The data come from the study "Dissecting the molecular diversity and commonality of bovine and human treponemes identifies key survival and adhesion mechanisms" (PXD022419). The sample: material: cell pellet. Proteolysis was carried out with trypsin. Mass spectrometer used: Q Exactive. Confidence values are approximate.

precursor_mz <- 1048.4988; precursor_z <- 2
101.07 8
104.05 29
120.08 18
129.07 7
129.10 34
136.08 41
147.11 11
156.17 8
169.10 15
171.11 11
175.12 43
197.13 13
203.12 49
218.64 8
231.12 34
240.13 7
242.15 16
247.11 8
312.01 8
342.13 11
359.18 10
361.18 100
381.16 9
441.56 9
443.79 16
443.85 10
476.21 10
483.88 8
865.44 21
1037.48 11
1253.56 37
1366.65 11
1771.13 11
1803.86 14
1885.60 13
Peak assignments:
* 175.12 = y1 +R
* 361.18 = y3 +GE
* 476.21 = y4 +D
* 865.44 = y7 +LYI
* 1037.48 = y9 +GD
* 1253.56 = y11 +SE
* 1366.65 = y12 +I
* 231.12 = b2 +MV
* 359.18 = b4 +AG
* 203.12 = a2
* 101.07 = AG-CO internal
* 129.07 = AG internal
* 171.11 = VA internal
* 242.15 = AGL internal
* 104.05 = imm M
* 136.08 = imm Y
Hits: {"MVAGLEEISEGDLYIDGER": "high"}
Modified residues: none
Theoretical neutral mass: 2094.9780 Da
Bond coverage: 9 of 18
Observed mass: 2094.983 Da
Order taken from the database: M1-V2, A3-G4, L5-E7, S9-E10, G11-D12, L13-I15, G17-E18